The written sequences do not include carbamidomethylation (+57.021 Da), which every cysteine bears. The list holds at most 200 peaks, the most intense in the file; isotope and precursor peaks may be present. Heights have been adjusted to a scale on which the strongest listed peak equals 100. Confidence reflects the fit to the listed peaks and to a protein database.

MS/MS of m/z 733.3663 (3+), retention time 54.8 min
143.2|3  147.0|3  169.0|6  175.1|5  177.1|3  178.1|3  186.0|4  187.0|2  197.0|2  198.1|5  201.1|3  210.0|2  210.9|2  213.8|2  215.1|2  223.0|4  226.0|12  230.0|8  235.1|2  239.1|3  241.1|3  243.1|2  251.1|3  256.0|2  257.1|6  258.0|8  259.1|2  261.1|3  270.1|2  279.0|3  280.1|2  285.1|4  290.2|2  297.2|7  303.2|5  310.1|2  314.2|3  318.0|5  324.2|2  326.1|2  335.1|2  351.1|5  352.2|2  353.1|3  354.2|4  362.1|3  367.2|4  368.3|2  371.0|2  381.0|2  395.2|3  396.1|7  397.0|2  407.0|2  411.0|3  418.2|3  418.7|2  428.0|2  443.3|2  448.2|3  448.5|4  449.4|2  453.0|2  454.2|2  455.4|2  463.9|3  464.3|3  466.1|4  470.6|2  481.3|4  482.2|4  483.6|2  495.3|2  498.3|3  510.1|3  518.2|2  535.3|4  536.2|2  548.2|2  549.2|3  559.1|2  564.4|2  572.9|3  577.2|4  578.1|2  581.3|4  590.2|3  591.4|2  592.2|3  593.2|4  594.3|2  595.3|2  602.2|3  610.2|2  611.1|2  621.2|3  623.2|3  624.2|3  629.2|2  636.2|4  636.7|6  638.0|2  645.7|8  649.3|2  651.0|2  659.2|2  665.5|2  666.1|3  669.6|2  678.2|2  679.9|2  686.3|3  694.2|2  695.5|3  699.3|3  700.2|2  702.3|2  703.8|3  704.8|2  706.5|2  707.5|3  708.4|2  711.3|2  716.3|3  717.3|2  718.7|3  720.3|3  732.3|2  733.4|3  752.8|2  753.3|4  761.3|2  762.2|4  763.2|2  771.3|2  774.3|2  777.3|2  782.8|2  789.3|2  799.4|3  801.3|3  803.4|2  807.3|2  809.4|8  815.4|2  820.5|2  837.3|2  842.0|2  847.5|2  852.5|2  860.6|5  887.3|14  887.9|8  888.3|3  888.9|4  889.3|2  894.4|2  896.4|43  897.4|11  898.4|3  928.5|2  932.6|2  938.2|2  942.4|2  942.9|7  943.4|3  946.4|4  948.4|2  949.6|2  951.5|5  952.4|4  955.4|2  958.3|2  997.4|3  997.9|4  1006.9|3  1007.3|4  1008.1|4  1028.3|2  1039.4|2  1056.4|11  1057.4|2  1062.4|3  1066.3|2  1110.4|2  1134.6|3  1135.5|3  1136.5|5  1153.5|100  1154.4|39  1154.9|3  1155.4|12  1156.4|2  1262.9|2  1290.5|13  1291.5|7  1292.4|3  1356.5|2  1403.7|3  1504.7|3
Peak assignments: {"169.0": "b2", "175.1": "y1", "297.2": "b3", "335.1": "y2", "448.2": "y3", "482.2": "b5", "549.2": "y4", "581.3": "b6", "636.2": "y5", "645.7": "y10 2+", "799.4": "y6", "887.3": "y15 2+", "896.4": "y7", "897.4": "y7 iso1", "1056.4": "y8", "1057.4": "y8 iso1", "1153.5": "y9", "1154.4": "y9 iso1", "1290.5": "y10", "1291.5": "y10 iso1", "1403.7": "y11", "1504.7": "y12"}
Best hit: APQQGVLTLHPCPYSTLCR (prob. 99%)
Mods: only the fixed ones
Chemical formula: C95H152N28O28S2
Precursor mass error: -0.1 ppm
Explained intensity: 36%
Bond coverage: 17 of 18
Precursor neutral mass: 2197.077 Da

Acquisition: Proteins were digested with trypsin. The fragmentation method was HCD. Fragment masses are of low resolution, good to about 0.5 m/z.